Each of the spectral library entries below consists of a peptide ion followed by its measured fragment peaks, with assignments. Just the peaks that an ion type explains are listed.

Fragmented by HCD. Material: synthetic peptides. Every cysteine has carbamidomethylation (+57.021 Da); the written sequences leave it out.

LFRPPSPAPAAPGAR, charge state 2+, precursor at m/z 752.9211
<pre>
112.086 / 58 imm R-NH3
120.080 / 55 imm F
157.096 / 88 int(PS-CO)
157.109 / 44 y1-H2O
175.117 / 159 y1
185.091 / 97 int(PS)
226.118 / 75 int(APG)
233.164 / 69 a2
261.157 / 77 b2
383.203 / 182 y4-NH3
389.263 / 61 a3
400.229 / 113 y4
417.260 / 666 b3
517.796 / 51 b10++
544.793 / 491 y12++
614.331 / 75 y13-NH3++
621.340 / 41 b13-H2O++
622.844 / 54 y13++
639.352 / 82 y7
698.400 / 43 b6
743.923 / 156 precursor-H2O++
744.408 / 109 precursor-NH3++
807.447 / 147 y9
866.480 / 111 b8
894.468 / 60 y10
991.523 / 98 y11
1006.582 / 43 a10
1034.565 / 42 b10
1071.545 / 59 y12-NH3
1077.619 / 152 a11
1088.583 / 999 y12
1105.618 / 246 b11
1302.726 / 77 a14
1330.718 / 89 b14
</pre>
Confidence in the match: 0.99

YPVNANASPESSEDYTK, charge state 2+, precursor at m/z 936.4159
<pre>
129.102 / 191 y1-H2O
130.086 / 128 y1-NH3
136.075 / 843 imm Y
147.112 / 262 y1
169.133 / 517 int(PV-CO)
186.087 / 207 int(NA)
197.128 / 270 int(PV)
199.107 / 106 int(PE-CO)
227.102 / 306 int(PE)
230.148 / 84 y2-H2O
233.128 / 760 a2
248.160 / 463 y2
261.122 / 892 b2
296.124 / 144 int(SPE-H2O)
300.129 / 98 int(NAN)
311.170 / 637 int(PVN)
314.133 / 330 int(SPE)
332.109 / 122 int(SED)
342.180 / 192 b3-H2O
360.191 / 170 b3
371.166 / 128 int(NANA)
382.208 / 382 int(PVNA)
411.222 / 401 y3
419.140 / 153 int(SSED)
457.207 / 245 b4-NH3
474.233 / 173 b4
496.252 / 100 int(PVNAN)
517.273 / 158 a5
526.251 / 358 y4
530.209 / 147 int(PESSE)
545.272 / 137 b5
567.289 / 84 int(PVNANA)
637.284 / 105 y5-H2O
642.288 / 85 b6-NH3
645.233 / 579 int(PESSED)
655.293 / 241 y5
713.323 / 85 b7-NH3
742.323 / 238 y6
800.356 / 100 b8-NH3
817.379 / 96 b8
829.356 / 408 y7
1037.435 / 199 y9-H2O
1055.450 / 999 y9
1124.469 / 106 y10-H2O
1142.480 / 439 y10
1213.522 / 262 y11
1327.563 / 164 y12
1512.644 / 153 y14
</pre>
Confidence in the match: 0.99

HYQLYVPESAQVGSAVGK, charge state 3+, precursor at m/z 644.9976
<pre>
110.071 / 315 imm H
129.102 / 208 y1-H2O
131.080 / 76 int(SA-CO)
136.075 / 999 imm Y
147.113 / 122 y1
159.076 / 100 int(SA)
186.122 / 85 y2-H2O
199.107 / 460 int(PE-CO)
204.134 / 589 y2
227.102 / 568 int(PE)
273.135 / 199 a2
287.133 / 75 int(SAQ)
292.127 / 129 int(YQ)
296.123 / 326 int(PES-H2O)
301.128 / 538 b2
303.203 / 275 y3
314.134 / 306 int(PES)
315.167 / 133 int(VGSA)
364.207 / 68 y8-H2O++
374.242 / 102 y4
385.170 / 85 int(PESA)
405.211 / 162 int(YQL)
411.176 / 419 b3-H2O
429.187 / 391 b3
461.271 / 130 y5
513.227 / 143 int(PESAQ)
518.292 / 710 y6
542.271 / 946 b4
556.291 / 98 y12-H2O++
565.296 / 108 y12++
612.294 / 85 int(PESAQV)
617.361 / 408 y7
677.338 / 333 a5
705.334 / 695 b5
728.394 / 158 y8-NH3
745.417 / 109 y8
776.409 / 180 a6
804.403 / 724 b6
816.456 / 119 y9
903.487 / 219 y10
1032.536 / 85 y11
1129.578 / 154 y12
</pre>
Confidence in the match: 0.99

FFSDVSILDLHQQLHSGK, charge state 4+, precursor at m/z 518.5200
<pre>
110.071 / 76 imm H
120.081 / 999 imm F
129.102 / 32 y1-H2O
173.128 / 112 int(SI-CO)
175.071 / 58 int(SD-CO)
187.107 / 99 y2-NH3
201.123 / 76 int(SI)
203.066 / 124 int(SD)
204.134 / 51 y2
207.112 / 52 int(FS-CO)
229.117 / 28 int(LD)
235.106 / 27 int(FS)
251.150 / 43 int(LH)
267.149 / 475 a2
273.157 / 31 y3-H2O
284.123 / 27 int(SDV-H2O)
291.166 / 181 y3
295.143 / 127 b2
302.134 / 65 int(SDV)
332.123 / 36 int(FSD-H2O)
342.202 / 26 int(ILD)
350.134 / 61 int(FSD)
366.178 / 27 int(DLH)
389.167 / 32 int(SDVS)
410.213 / 27 y4-H2O
425.898 / 28 y11+++
428.224 / 97 y4
449.201 / 26 int(FSDV)
467.745 / 187 y8++
479.191 / 27 b4-H2O
479.258 / 30 int(LDLH)
497.202 / 71 b4
524.288 / 179 y9++
541.309 / 45 y5
572.794 / 31 y10-H2O++
573.292 / 33 y10-NH3++
581.801 / 223 y10++
629.339 / 61 y11-H2O++
629.836 / 64 y11-H2O++ 13C
638.343 / 453 y11++
669.368 / 59 y6
694.884 / 155 y12++
729.396 / 58 y13-H2O++
729.894 / 68 y13-NH3++
738.400 / 385 y13++
779.422 / 53 y7-H2O
780.400 / 52 y7-NH3
787.934 / 95 y14++
797.425 / 106 y7
845.447 / 46 y15++
888.960 / 28 y16++
934.484 / 95 y8
1047.572 / 30 y9
1048.570 / 34 y9 13C
1162.593 / 44 y10
</pre>
Confidence in the match: 0.99

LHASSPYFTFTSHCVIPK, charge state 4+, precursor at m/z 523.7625
<pre>
110.071 / 83 imm H
120.081 / 790 imm F
129.102 / 121 y1-H2O
136.075 / 268 imm Y
147.112 / 109 y1
209.103 / 34 int(HA)
221.128 / 308 int(FT-CO)
223.156 / 39 a2
226.154 / 172 y2-H2O
231.113 / 61 int(FT-H2O)
244.165 / 999 y2
249.123 / 157 int(FT)
251.149 / 227 b2
288.150 / 137 b6-H2O++
297.155 / 147 b6++
322.186 / 131 b3
357.249 / 58 y3
377.207 / 55 y6++
383.167 / 33 int(HASS)
391.205 / 35 b4-H2O
409.219 / 43 b4
420.722 / 57 y7++
468.257 / 48 a5
471.246 / 175 y8++
478.240 / 465 b5-H2O
484.194 / 43 int(SHCV)
496.250 / 622 b5
510.246 / 62 int(HCVI)
544.780 / 202 y9++
575.292 / 90 b6-H2O
593.302 / 124 b6
595.304 / 251 y10++
616.348 / 66 y5
659.833 / 78 y11-H2O++
668.838 / 161 y11++
728.370 / 81 a7
738.353 / 62 b7-H2O
753.409 / 68 y6
756.366 / 305 b7
840.435 / 106 y7
903.435 / 33 b8
941.483 / 124 y8
1088.554 / 52 y9
</pre>
Confidence in the match: 0.99